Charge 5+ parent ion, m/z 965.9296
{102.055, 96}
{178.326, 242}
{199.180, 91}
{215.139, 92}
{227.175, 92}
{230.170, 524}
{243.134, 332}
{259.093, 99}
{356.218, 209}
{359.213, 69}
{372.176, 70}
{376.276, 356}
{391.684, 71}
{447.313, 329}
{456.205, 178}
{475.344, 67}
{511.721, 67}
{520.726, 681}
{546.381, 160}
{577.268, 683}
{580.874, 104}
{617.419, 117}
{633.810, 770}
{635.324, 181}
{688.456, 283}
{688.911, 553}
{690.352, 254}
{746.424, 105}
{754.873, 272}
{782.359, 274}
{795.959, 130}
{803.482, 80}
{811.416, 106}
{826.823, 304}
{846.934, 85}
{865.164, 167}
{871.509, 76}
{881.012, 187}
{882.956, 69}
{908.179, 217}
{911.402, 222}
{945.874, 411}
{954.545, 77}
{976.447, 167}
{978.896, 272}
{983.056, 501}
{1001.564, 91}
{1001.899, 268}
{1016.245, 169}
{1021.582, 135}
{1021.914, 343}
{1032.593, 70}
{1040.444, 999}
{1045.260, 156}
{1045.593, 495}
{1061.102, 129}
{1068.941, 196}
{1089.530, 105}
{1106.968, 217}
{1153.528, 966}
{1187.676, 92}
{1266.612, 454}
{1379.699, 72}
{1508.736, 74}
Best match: (tmt)-Q(deam)FEM(ox)EELILELAAQVLEDK(tmt)GVGFGLVDSEK(tmt)DAAVAK(tmt)
How sure: confident
PTMs: a TMT 6/10/11-plex tag on the N-terminus, deamidation on Q1, oxidation on M4, a TMT 6/10/11-plex tag on K19, a TMT 6/10/11-plex tag on K30 and a TMT 6/10/11-plex tag on K36 | Elemental formula: C205[13C]16H358N44[15N]4O68S | Precursor error: -1.1 ppm | Matched intensity: 71% | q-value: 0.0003 | Protein match: Calsequestrin-1 (Casq1, O09165) | Position in protein: 84-119 | Precursor neutral mass: 4824.612 Da
Fragment assignments: 376.276: y1, 447.313: y2, 546.381: y3, 617.419: y4, 688.456: y5, 803.482: y6, 580.874: y7(2+), 688.911: y9(2+), 746.424: y10(2+), 795.959: y11(2+), 881.012: y13(2+), 954.545: y14(2+), 983.056: y15(2+), 1032.593: y16(2+), 1061.102: y17(2+), 826.823: y18(3+), 865.164: y19(3+), 908.179: y20(3+), 945.874: y21(3+), 978.896: y22(3+), 1021.582: y23(3+), 1045.260: y24(3+), 1068.941: y25(3+), 359.213: b1, 635.324: b3, 782.359: b4, 911.402: b5, 1040.444: b6, 1153.528: b7, 1266.612: b8, 1379.699: b9, 1508.736: b10, 976.447: b6-64, 1089.530: b7-64, 199.180: int LI-28, 215.139: int EL-28, 227.175: int LI, 243.134: int EL, 259.093: int EE, 356.218: int ELI, 372.176: int EEL, 102.055: imm. E, 230.170: intact tag, 1021.914: y23(3+) isotope, 1045.593: y24(3+) isotope

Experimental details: Sample source (organism): Mus musculus. Conditions of this sample: strain: C57BL/6J; material: quadriceps muscle; extract: TiO2 phosphopeptide enrichment (acetyl-lysine flow-through); sex: male; mixed groups: young, aged, aged + Corylin, pooled reference. The enzyme used for digestion was trypsin. The mass spectrometer was Orbitrap Fusion Lumos.